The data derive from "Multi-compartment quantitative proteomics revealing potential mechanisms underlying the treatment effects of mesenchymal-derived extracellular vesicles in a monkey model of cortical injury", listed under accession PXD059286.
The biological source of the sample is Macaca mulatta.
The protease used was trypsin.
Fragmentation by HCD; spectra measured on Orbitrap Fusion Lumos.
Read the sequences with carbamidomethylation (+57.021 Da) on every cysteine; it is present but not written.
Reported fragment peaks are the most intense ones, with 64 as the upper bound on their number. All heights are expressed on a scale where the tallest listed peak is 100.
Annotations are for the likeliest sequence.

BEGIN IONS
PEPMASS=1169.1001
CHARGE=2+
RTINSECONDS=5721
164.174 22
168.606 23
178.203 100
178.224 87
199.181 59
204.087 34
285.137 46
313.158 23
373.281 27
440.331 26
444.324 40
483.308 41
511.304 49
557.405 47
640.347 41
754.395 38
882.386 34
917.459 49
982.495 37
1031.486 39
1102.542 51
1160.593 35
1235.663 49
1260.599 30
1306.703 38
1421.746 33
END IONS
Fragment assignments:
373.281,y3+
444.324,y4+
557.405,y5+
1235.663,y11+
1306.703,y12+
982.495,y17++
511.304,b4+
640.347,b5+
754.395,b6+
917.459,b7+
1031.486,b8+
1102.542,b9+
1260.599,b11+
882.386,b15-NH3++
199.181,a2+
483.308,a4+
1160.593,precursor-NH3++
285.137,internal-FH
Ranking:
1. IIFHENYNAGTYQNDIALIK 0.99
Calculated monoisotopic mass: 2336.1801 Da | Precursor mass error: +2.4 ppm | Neutral mass: 2336.186 Da | Residues the ladder does not order: I1-F3, G10-T11, Y12-D15, L18-K20